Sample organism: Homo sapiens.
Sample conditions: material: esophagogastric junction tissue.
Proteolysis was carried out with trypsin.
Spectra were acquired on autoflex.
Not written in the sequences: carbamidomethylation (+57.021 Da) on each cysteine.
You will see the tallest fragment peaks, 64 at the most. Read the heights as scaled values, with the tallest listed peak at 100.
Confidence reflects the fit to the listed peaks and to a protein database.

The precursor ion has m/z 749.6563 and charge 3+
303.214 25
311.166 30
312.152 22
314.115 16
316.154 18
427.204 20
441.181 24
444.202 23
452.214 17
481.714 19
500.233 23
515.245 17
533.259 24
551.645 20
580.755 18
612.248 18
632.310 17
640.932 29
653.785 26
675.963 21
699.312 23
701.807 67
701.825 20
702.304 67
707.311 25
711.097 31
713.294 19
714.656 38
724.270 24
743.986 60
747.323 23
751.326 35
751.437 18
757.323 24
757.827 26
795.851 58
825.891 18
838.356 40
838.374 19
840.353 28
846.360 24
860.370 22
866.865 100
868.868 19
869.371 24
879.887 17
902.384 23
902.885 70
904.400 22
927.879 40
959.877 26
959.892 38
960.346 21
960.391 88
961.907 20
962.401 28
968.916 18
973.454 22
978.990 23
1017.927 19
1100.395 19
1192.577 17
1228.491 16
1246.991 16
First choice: GASLDAGSGEPPMDYHEDDKR (90%)
Modifications: none
Molecular formula: C92H139N27O37S
Matched intensity: 32%
Bond coverage: 7 of 20
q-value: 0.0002
Organism: Homo sapiens
Precursor neutral mass: 2245.947 Da
Marked peaks:
866.865: y15²⁺
702.304: y11²⁺ M+1
701.807: y11²⁺
743.986: p-NH3³⁺
838.356: y14²⁺
959.892: y17²⁺
311.166: b4-H2O
757.827: y12-H2O²⁺ M+1
303.214: y2
441.181: int. PPMD
757.323: y12-H2O²⁺
444.202: b5
902.384: y16²⁺
481.714: y7²⁺
515.245: b6